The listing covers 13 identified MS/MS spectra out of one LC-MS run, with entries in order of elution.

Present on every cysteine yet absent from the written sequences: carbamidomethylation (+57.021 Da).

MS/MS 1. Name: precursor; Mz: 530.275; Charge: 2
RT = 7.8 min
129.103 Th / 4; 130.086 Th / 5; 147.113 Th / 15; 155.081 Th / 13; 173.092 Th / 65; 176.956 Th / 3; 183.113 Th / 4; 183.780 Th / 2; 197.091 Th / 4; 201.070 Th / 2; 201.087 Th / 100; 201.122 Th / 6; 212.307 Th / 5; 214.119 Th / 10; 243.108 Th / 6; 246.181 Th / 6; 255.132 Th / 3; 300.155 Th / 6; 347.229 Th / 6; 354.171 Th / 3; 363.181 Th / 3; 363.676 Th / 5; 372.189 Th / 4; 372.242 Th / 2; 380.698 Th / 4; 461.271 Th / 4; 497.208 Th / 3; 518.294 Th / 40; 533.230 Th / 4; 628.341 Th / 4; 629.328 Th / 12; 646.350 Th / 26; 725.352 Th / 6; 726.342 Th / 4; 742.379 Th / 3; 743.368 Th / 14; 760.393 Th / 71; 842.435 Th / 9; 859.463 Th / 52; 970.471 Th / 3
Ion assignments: 147.113 (y1); 246.181 (y2); 347.229 (y3); 461.271 (y4); 518.294 (y5); 646.350 (y6); 760.393 (y7); 380.698 (y7^2+); 859.463 (y8); 201.087 (b2); 300.155 (b3); 129.103 (y1-H2O); 130.086 (y1-NH3); 628.341 (y6-H2O); 629.328 (y6-NH3); 742.379 (y7-H2O); 743.368 (y7-NH3); 372.189 (y7-NH3^2+); 842.435 (y8-NH3); 173.092 (a2); 183.113 (internal-TV-H2O); 201.122 (internal-TV); 214.119 (internal-VN); 243.108 (internal-NQ)
Best candidate: AEVNQGNTVK
Confidence in the match: confident, 99%
Elemental formula: C43H74N14O17; Share of listed intensity explained: 88%; Precursor neutral mass: 1058.535 Da

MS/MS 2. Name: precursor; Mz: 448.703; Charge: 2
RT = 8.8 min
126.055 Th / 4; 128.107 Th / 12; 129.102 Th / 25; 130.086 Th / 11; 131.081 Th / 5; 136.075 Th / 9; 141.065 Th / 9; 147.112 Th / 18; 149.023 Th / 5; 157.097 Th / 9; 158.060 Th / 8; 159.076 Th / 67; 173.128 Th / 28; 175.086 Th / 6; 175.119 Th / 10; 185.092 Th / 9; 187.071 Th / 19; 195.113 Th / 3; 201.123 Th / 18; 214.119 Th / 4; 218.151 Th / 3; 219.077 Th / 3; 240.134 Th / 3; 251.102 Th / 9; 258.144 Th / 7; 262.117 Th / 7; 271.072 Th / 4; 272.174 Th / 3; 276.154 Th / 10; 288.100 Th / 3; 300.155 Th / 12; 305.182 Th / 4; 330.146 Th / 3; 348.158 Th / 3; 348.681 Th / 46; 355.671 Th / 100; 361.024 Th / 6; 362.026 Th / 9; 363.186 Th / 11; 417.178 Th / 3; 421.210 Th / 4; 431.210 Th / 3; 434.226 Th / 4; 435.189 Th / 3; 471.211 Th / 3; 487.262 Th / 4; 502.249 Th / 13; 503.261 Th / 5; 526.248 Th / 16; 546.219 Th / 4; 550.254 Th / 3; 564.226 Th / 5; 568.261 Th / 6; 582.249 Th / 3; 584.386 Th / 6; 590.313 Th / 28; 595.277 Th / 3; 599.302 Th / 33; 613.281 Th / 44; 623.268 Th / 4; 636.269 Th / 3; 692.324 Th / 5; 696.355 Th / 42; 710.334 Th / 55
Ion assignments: 147.112 (y1); 276.154 (y2); 363.186 (y3); 526.248 (y4); 613.281 (y5); 710.334 (y6); 355.671 (y6^2+); 187.071 (b2); 129.102 (y1-H2O); 130.086 (y1-NH3); 258.144 (y2-H2O); 692.324 (y6-H2O); 159.076 (a2); 157.097 (internal-PS-CO); 185.092 (internal-PS); 251.102 (internal-SY); 435.189 (internal-PSYS); 564.226 (internal-PSYSE); 136.075 (Imm-Y)
Best candidate: DAPSYSEK
Confidence in the match: confident, 99%
Elemental formula: C38H57N9O16; Share of listed intensity explained: 52%; Precursor neutral mass: 895.391 Da

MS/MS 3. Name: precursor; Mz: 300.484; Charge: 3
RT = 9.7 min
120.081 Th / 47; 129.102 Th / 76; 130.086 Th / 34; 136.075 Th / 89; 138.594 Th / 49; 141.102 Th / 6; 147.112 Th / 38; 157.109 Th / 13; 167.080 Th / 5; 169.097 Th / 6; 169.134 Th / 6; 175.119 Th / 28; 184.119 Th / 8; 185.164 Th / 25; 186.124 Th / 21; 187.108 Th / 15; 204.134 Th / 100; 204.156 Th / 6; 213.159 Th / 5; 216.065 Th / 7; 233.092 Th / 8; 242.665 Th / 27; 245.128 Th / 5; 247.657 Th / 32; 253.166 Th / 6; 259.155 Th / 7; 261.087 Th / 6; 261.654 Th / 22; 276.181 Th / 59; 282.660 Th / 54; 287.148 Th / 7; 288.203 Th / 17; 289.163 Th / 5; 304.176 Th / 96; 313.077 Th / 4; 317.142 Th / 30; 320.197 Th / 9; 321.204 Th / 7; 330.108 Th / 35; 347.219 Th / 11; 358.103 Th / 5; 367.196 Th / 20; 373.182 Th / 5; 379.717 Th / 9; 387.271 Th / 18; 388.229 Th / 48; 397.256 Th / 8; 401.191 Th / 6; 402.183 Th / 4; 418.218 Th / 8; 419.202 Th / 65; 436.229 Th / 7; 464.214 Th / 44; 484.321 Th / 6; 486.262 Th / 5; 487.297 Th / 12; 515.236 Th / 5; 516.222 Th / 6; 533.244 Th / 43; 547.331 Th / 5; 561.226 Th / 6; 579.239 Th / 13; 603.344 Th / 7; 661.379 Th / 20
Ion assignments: 147.112 (y1); 204.134 (y2); 367.196 (y3); 304.176 (b2); 419.202 (b3); 533.244 (b4); 129.102 (y1-H2O); 130.086 (y1-NH3); 186.124 (y2-H2O); 187.108 (y2-NH3); 464.214 (y4-NH3); 579.239 (y5-NH3); 287.148 (b2-NH3); 401.191 (b3-H2O); 515.236 (b4-H2O); 516.222 (b4-NH3); 276.181 (a2); 120.081 (Imm-F); 136.075 (Imm-Y)
Best candidate: RFDNYGK
Confidence in the match: confident, 98%
Elemental formula: C40H58N12O12; Share of listed intensity explained: 56%; Precursor neutral mass: 898.430 Da

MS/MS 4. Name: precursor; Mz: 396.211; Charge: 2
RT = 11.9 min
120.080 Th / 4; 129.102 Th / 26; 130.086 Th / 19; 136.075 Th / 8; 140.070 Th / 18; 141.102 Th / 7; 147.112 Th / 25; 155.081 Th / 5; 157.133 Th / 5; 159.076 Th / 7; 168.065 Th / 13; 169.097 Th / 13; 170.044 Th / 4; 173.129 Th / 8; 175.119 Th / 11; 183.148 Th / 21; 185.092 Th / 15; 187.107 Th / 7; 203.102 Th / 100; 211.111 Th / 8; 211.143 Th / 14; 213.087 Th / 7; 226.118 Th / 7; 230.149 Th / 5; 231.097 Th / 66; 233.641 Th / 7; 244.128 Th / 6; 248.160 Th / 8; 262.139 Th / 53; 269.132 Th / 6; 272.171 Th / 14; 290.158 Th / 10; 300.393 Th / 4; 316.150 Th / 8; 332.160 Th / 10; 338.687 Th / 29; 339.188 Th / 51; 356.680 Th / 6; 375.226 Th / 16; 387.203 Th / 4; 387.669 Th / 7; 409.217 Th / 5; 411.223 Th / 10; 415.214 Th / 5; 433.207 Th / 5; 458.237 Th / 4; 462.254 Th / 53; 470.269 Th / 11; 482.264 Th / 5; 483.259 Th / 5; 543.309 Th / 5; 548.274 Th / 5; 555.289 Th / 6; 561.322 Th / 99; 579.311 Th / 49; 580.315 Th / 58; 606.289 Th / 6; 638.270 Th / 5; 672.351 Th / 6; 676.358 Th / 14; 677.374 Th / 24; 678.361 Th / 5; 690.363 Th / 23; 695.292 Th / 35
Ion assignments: 147.112 (y1); 262.139 (y2); 375.226 (y3); 462.254 (y4); 561.322 (y5); 690.363 (y6); 231.097 (b2); 129.102 (y1-H2O); 130.086 (y1-NH3); 244.128 (y2-H2O); 543.309 (y5-H2O); 672.351 (y6-H2O); 213.087 (b2-H2O); 203.102 (a2); 387.203 (prec-H2O^2+); 169.097 (internal-VS-H2O); 187.107 (internal-VS); 316.150 (internal-EVS); 415.214 (internal-VSID)
Best candidate: TEVSIDK
Confidence in the match: confident, 99%
Elemental formula: C33H58N8O14; Share of listed intensity explained: 49%; Precursor neutral mass: 790.407 Da

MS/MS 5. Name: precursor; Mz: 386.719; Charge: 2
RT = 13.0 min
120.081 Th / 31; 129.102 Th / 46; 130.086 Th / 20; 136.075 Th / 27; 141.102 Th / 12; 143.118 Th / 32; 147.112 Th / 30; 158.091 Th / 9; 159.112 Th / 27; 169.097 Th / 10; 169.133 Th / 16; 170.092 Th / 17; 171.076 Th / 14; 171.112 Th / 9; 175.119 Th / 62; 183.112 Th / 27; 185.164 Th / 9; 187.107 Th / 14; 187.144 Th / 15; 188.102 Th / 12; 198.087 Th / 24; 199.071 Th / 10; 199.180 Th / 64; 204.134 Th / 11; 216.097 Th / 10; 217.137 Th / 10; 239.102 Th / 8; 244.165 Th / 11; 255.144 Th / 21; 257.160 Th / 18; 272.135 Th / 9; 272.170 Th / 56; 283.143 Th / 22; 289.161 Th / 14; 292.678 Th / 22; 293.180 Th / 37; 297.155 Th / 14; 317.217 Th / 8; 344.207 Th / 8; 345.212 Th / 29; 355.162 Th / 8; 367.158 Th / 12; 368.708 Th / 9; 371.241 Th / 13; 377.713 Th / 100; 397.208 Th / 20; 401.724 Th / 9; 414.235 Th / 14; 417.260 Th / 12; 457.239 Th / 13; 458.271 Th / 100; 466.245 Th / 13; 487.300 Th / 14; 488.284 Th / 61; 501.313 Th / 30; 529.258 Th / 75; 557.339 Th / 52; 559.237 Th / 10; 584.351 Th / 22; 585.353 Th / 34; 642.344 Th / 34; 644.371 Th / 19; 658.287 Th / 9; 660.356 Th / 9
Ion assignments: 175.119 (y1); 272.170 (y2); 371.241 (y3); 458.271 (y4); 557.339 (y5); 644.371 (y6); 216.097 (b2); 158.091 (y1-NH3); 255.144 (y2-NH3); 198.087 (b2-H2O); 199.071 (b2-NH3); 297.155 (b3-H2O); 188.102 (a2); 377.713 (prec-H2O^2+)
Best candidate: QSVSVPR
Confidence in the match: confident, 99%
Elemental formula: C32H57N11O11; Share of listed intensity explained: 33%; Precursor neutral mass: 771.423 Da

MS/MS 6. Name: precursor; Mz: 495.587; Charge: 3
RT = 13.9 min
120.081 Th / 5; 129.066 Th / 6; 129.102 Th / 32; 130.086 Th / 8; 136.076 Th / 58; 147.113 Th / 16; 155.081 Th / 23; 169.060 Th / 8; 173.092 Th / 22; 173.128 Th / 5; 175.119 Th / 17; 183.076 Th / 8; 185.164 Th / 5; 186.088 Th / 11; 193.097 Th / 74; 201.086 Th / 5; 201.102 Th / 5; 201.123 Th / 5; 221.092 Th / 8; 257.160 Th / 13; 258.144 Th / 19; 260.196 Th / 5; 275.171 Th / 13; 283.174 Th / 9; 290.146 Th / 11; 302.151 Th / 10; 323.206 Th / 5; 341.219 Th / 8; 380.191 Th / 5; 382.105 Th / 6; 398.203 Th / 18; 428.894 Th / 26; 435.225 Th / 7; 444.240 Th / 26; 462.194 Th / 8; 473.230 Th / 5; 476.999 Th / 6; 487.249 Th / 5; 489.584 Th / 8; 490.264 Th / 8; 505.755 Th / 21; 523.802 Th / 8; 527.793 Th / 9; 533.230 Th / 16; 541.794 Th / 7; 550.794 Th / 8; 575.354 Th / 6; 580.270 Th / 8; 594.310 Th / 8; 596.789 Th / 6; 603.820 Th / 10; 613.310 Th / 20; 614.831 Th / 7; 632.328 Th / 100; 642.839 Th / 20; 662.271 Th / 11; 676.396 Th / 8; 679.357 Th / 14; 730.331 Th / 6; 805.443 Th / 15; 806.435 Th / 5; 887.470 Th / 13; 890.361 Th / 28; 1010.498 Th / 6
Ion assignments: 147.113 (y1); 275.171 (y2); 487.249 (y4); 887.470 (y7); 444.240 (y7^2+); 594.310 (y10^2+); 642.839 (y11^2+); 428.894 (y11^3+); 201.086 (b2); 129.102 (y1-H2O); 130.086 (y1-NH3); 257.160 (y2-H2O); 258.144 (y2-NH3); 183.076 (b2-H2O); 580.270 (b6-H2O); 596.789 (b11-H2O^2+); 173.092 (a2); 489.584 (prec-H2O^3+); 283.174 (internal-PGK); 398.203 (internal-PGKD); 613.310 (internal-PFRPD); 120.081 (Imm-F)
Best candidate: EAPGKDPFRPDQK
Confidence in the match: confident, 99%
Elemental formula: C65H101N19O21; Share of listed intensity explained: 34%; Precursor neutral mass: 1483.739 Da

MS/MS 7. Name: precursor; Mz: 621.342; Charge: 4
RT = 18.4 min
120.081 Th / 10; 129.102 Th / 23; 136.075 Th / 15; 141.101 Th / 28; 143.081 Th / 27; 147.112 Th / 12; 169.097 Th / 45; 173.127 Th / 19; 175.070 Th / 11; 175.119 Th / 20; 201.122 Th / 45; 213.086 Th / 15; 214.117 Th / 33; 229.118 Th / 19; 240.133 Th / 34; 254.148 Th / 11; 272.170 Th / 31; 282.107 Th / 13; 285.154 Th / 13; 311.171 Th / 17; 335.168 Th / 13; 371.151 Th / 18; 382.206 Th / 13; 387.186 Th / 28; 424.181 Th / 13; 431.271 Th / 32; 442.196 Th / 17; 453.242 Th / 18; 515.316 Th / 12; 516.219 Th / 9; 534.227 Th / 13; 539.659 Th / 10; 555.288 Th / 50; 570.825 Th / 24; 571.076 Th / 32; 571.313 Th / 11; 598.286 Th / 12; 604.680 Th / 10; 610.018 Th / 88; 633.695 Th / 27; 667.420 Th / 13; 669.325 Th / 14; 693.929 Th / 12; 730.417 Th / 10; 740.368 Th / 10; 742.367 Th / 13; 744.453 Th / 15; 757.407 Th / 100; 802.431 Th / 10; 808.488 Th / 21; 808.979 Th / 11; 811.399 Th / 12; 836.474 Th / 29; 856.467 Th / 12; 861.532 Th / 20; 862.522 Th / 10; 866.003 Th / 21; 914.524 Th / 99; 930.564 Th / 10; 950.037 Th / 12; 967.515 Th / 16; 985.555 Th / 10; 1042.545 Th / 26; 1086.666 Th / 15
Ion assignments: 175.119 (y1); 667.420 (y6); 861.532 (y8); 431.271 (y8^2+); 1086.666 (y10); 693.929 (y13^2+); 744.453 (y14^2+); 808.488 (y16^2+); 866.003 (y17^2+); 914.524 (y18^2+); 610.018 (y18^3+); 950.037 (y19^2+); 633.695 (y19^3+); 985.555 (y20^2+); 570.825 (y24^4+); 371.151 (b4); 442.196 (b5); 811.399 (b18^2+); 282.107 (b3-H2O); 424.181 (b5-H2O); 175.070 (a2); 214.117 (internal-AAA); 240.133 (internal-PAA); 285.154 (internal-AAAA); 311.171 (internal-PAAA); 382.206 (internal-PAAAA); 453.242 (internal-PAAAAA); 571.076 (y24^4+ iso1)
Best candidate: DSPAAAAAPDGATATKPKPPPIGPKR
Confidence in the match: confident, 99%
Elemental formula: C109H180N32O34; Share of listed intensity explained: 48%; Precursor neutral mass: 2481.339 Da

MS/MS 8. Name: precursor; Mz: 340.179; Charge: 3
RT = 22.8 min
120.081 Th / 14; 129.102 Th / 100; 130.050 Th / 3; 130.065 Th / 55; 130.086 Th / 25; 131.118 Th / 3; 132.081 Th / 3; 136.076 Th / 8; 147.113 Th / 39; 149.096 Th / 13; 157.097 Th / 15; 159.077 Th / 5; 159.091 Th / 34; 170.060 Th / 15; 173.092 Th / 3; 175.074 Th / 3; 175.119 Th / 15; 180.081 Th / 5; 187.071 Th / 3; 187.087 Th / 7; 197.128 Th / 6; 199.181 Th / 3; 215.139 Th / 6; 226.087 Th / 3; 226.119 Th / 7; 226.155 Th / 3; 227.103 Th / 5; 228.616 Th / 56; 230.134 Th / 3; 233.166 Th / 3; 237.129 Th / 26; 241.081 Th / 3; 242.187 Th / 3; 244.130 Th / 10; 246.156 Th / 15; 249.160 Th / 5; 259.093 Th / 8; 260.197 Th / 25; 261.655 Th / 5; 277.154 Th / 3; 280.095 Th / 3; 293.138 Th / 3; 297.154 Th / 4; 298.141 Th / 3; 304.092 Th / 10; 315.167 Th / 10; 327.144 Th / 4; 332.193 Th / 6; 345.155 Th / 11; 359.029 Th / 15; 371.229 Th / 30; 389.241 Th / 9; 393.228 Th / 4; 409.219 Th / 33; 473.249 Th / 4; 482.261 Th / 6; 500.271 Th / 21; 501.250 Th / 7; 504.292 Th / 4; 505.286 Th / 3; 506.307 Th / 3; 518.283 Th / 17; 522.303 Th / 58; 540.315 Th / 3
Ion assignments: 147.113 (y1); 260.197 (y2); 389.241 (y3); 518.283 (y4); 244.130 (b2); 315.167 (b3); 501.250 (b4); 129.102 (y1-H2O); 130.086 (y1-NH3); 242.187 (y2-H2O); 371.229 (y3-H2O); 500.271 (y4-H2O); 226.119 (b2-H2O); 227.103 (b2-NH3); 297.154 (b3-H2O); 298.141 (b3-NH3); 473.249 (a4); 159.091 (Imm-W)
Best candidate: KDAWEELK
Confidence in the match: confident, 99%
Elemental formula: C46H71N11O15; Share of listed intensity explained: 42%; Precursor neutral mass: 1017.515 Da

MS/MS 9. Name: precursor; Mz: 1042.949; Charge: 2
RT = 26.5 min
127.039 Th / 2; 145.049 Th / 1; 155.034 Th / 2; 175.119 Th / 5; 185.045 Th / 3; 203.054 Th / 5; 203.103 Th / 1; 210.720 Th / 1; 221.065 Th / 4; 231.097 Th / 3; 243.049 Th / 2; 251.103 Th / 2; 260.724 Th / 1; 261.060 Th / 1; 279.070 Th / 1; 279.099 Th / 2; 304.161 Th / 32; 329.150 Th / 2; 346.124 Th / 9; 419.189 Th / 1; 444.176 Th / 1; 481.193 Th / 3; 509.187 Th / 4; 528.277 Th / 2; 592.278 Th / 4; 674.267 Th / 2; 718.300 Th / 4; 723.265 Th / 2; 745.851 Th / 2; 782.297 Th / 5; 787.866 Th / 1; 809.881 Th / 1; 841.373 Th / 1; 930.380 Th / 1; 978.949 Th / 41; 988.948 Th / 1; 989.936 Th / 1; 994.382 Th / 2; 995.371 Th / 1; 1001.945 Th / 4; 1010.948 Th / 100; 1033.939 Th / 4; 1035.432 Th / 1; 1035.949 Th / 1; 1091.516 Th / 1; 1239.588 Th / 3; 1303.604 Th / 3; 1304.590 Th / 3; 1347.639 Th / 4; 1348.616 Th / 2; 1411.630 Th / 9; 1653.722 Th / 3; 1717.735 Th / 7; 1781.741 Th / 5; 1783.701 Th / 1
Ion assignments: 175.119 (y1); 304.161 (y2); 419.189 (y3); 782.297 (y6); 994.382 (y8); 841.373 (y14^2+); 723.265 (b6); 1091.516 (b9); 1303.604 (b11); 1781.741 (b15); 718.300 (y6-CH4SO); 930.380 (y8-CH4SO); 1717.735 (b15-CH4SO); 1010.948 (prec-CH4SO^2+); 1033.939 (prec-H2O^2+)
Best candidate: (pyro)-QYETM(ox)AVLRPDM(ox)SEDER
Confidence in the match: fairly confident, 90%
Elemental formula: C85H133N23O34S2; Share of listed intensity explained: 56%; Precursor neutral mass: 2083.883 Da

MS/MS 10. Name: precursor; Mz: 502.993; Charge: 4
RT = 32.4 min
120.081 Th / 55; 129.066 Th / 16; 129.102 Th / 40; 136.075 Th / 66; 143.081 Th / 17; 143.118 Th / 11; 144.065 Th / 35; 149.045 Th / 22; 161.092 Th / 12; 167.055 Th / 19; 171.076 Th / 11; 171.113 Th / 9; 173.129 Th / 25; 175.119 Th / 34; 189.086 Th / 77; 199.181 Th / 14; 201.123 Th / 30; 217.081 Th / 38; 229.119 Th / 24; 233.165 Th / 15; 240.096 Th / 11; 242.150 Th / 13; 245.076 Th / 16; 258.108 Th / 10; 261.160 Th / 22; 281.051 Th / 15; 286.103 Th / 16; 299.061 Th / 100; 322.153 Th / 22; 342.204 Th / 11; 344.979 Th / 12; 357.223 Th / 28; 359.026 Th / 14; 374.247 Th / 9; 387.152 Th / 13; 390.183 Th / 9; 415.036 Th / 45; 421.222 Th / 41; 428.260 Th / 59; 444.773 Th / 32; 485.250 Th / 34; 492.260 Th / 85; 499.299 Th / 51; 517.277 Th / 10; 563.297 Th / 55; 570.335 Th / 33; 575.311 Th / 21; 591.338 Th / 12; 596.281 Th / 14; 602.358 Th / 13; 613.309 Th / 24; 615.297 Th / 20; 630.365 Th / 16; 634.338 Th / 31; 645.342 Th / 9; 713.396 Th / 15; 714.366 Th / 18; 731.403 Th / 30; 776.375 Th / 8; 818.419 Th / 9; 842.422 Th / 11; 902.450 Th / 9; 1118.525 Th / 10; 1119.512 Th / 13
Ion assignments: 175.119 (y1); 322.153 (y2); 421.222 (y3); 492.260 (y4); 563.297 (y5); 634.338 (y6); 217.081 (b2); 1118.525 (b10); 357.223 (y3-CH4SO); 428.260 (y4-CH4SO); 499.299 (y5-CH4SO); 570.335 (y6-CH4SO); 286.103 (b3-H2O); 387.152 (b4-H2O); 189.086 (a2); 242.150 (internal-AAV)
Best candidate: DTSTEVKELDEQAAAVM(ox)R
Confidence in the match: fairly confident, 90%
Elemental formula: C81H137N23O34S; Share of listed intensity explained: 37%; Precursor neutral mass: 2007.943 Da

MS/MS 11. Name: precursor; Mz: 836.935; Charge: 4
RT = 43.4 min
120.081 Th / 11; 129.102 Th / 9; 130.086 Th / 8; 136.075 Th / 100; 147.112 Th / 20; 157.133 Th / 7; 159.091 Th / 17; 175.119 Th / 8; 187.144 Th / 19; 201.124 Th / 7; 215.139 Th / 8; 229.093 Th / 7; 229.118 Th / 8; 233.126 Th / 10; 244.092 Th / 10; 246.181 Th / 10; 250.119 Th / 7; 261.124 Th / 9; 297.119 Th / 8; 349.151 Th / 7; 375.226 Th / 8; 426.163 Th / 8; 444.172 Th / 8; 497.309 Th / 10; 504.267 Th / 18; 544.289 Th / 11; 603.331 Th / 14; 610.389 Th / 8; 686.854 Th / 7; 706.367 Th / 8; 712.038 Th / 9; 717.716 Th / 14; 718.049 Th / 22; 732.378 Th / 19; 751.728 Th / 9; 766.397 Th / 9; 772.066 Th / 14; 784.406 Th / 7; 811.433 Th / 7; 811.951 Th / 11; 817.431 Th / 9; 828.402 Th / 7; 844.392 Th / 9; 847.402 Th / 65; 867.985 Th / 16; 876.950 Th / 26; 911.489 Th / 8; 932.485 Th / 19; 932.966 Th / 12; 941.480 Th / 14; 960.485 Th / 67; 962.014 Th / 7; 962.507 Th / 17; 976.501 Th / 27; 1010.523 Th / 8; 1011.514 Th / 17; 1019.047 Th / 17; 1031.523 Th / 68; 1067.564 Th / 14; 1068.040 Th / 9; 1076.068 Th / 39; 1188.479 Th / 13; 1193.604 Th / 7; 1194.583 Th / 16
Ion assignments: 147.112 (y1); 246.181 (y2); 375.226 (y3); 504.267 (y4); 603.331 (y5); 732.378 (y6); 847.402 (y7); 960.485 (y8); 1031.523 (y9); 1194.583 (y10); 261.124 (b2); 811.433 (b14^2+); 867.985 (b15^2+); 911.489 (b16^2+); 962.014 (b17^2+); 1019.047 (b18^2+); 1076.068 (b19^2+); 717.716 (b19^3+); 772.066 (b20^3+); 129.102 (y1-H2O); 130.086 (y1-NH3); 1010.523 (b18-NH3^2+); 1067.564 (b19-NH3^2+); 233.126 (a2); 201.124 (internal-IS); 229.093 (internal-NN); 229.118 (internal-LD); 349.151 (internal-NYA); 120.081 (Imm-F); 136.075 (Imm-Y); 718.049 (b19^3+ iso1)
Best candidate: YPVVVRFAKVNYANISTNNYALDEVEEVK
Confidence in the match: confident, 99%
Elemental formula: C152H234N38O47; Share of listed intensity explained: 64%; Precursor neutral mass: 3343.711 Da

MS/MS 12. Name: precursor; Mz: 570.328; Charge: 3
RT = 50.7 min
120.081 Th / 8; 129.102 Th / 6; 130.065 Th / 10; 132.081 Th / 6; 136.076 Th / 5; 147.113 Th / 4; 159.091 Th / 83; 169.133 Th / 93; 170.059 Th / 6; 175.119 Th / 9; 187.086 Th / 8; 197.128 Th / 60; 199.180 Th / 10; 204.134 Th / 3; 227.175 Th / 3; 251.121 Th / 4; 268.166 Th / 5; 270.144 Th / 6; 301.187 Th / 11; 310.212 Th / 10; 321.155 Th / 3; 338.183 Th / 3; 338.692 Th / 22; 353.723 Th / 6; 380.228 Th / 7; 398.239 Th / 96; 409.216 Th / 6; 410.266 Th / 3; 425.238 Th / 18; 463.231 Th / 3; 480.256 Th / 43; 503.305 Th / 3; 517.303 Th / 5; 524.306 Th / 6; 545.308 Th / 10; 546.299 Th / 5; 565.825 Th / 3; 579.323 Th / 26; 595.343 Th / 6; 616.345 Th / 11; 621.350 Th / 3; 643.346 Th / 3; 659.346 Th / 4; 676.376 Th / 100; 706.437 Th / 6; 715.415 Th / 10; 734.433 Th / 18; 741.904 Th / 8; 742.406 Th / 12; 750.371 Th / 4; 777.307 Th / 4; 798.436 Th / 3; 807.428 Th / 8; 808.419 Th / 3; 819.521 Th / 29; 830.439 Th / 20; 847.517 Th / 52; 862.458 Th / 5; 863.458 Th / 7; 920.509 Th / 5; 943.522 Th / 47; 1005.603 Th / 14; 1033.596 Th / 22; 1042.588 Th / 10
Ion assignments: 175.119 (y1); 338.183 (y2); 409.216 (y3); 480.256 (y4); 579.323 (y5); 676.376 (y6); 338.692 (y6^2+); 862.458 (y7); 741.904 (y12^2+); 227.175 (b2); 734.433 (b6); 847.517 (b7); 1033.596 (b8); 517.303 (b8^2+); 565.825 (b9^2+); 321.155 (y2-NH3); 463.231 (y4-NH3); 659.346 (y6-NH3); 199.180 (a2); 706.437 (a6); 819.521 (a7); 1005.603 (a8); 169.133 (internal-PV-CO); 197.128 (internal-PV); 268.166 (internal-PVA); 120.081 (Imm-F); 136.076 (Imm-Y); 159.091 (Imm-W); 742.406 (y12^2+ iso1)
Best candidate: IIFRGFIWPVAAYR
Confidence in the match: confident, 99%
Elemental formula: C86H125N21O16; Share of listed intensity explained: 64%; Precursor neutral mass: 1707.962 Da

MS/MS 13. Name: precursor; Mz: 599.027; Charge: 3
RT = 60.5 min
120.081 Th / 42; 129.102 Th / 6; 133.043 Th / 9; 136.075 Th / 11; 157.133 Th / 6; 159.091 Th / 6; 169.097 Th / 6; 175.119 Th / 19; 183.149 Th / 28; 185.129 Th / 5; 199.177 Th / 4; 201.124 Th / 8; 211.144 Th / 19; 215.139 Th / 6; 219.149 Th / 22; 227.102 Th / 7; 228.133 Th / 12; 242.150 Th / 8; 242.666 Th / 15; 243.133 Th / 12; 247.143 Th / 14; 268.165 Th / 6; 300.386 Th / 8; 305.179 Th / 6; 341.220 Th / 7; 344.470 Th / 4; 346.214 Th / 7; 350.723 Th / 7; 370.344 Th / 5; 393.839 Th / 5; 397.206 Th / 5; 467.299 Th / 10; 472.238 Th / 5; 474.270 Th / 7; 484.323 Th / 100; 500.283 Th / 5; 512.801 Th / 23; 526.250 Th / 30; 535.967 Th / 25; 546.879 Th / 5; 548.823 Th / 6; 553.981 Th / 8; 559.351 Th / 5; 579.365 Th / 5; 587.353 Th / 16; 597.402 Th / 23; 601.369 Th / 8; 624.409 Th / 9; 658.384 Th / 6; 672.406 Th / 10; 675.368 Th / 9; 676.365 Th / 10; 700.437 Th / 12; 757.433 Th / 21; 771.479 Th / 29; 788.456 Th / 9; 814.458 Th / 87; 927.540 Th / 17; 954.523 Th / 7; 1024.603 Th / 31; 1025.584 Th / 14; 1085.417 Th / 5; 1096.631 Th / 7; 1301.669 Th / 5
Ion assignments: 175.119 (y1); 484.323 (y4); 242.666 (y4^2+); 597.402 (y5); 757.433 (y6); 814.458 (y7); 927.540 (y8); 1024.603 (y9); 512.801 (y9^2+); 247.143 (b2); 346.214 (b3); 474.270 (b4); 587.353 (b5); 700.437 (b6); 771.479 (b7); 467.299 (y4-NH3); 219.149 (a2); 157.133 (internal-LA-CO); 169.097 (internal-AP); 183.149 (internal-PL-CO); 185.129 (internal-LA); 211.144 (internal-PL); 228.133 (internal-VQ); 242.150 (internal-QL); 268.165 (internal-PLG); 341.220 (internal-VQL); 120.081 (Imm-F); 133.043 (Imm-C(cam))
Best candidate: FVVQLLAPLGCLPIVR
Confidence in the match: confident, 99%
Elemental formula: C85H143N21O19S; Share of listed intensity explained: 67%; Precursor neutral mass: 1794.059 Da

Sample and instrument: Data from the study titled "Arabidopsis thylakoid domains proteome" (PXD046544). The sample under study is from Arabidopsis thaliana. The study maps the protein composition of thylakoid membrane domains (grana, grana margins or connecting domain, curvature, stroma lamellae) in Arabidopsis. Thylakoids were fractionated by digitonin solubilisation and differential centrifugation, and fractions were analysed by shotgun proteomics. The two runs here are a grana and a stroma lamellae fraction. Sample conditions: strain: Col-0; genotype: wild type; material: thylakoid stroma lamellae fraction. Digestion protease: trypsin. Setup: Q Exactive, HCD.